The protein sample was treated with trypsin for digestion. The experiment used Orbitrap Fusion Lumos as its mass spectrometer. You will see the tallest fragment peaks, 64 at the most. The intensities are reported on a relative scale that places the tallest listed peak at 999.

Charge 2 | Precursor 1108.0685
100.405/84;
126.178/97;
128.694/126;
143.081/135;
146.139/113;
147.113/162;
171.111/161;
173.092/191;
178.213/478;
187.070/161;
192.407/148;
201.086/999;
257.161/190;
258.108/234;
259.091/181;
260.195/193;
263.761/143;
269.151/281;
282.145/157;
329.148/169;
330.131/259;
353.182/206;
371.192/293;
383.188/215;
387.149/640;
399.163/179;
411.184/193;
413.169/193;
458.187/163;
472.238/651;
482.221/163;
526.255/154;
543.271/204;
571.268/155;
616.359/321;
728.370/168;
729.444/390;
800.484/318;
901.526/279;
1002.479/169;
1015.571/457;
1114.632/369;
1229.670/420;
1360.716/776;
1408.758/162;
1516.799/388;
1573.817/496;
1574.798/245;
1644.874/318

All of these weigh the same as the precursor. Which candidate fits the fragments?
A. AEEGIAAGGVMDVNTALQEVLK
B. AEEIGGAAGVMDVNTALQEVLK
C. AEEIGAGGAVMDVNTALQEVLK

Answer A: AEEGIAAGGVMDVNTALQEVLK.

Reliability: 99%
Peak annotations: 201.09: b2, 1360.72: y12, 387.15: b4, 1573.82: y15, 1015.57: y9, 1229.67: y11, 729.44: y6, 1516.80: y14, 1114.63: y10, 616.36: y5, 800.48: y7, 1644.87: y16, 371.19: internal LQE, 901.53: y8, 330.13: b3, 258.11: internal QE, 353.18: internal LQE-H2O, 543.27: a6, 260.20: y2, 173.09: a2, 259.09: internal EE, 482.22: b5-H2O, 147.11: y1, 171.11: internal GI, 187.07: internal EG, 571.27: b6, 143.08: internal AA